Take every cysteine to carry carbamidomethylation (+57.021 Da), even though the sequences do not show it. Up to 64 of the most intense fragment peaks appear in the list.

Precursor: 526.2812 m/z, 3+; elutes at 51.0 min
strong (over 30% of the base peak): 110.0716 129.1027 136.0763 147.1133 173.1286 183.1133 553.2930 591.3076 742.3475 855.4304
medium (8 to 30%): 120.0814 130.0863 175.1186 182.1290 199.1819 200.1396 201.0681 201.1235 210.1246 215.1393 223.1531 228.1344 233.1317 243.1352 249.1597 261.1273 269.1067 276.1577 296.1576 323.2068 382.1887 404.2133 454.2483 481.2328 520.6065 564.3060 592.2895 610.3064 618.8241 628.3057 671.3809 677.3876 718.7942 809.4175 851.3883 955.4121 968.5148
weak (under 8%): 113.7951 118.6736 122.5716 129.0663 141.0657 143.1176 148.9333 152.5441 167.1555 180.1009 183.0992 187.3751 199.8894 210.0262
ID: QVIMHILNSHQEK (confidence 0.50); or QVIMHLLNSHQEK (confidence 0.50)
These differ only by I and L, which have the same mass.
Fragment ions (best match):
H immonium	110.0716
y1-H2O	129.1027
y1-NH3	130.0863
y1	147.1133
a2	200.1396
b2-H2O	210.1246
b2	228.1344
int MH	269.1067
y2	276.1577
b5-H2O 2+	296.1576
b3-H2O	323.2068
int IMH	382.1887
y3	404.2133
b4-H2O	454.2483
precursor-NH3 3+	520.6065
y9 2+	553.2930
b5-H2O	591.3076
b5-NH3	592.2895
y5	628.3057
y6	742.3475
y7	855.4304
y8	968.5148

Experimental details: Digestion: trypsin.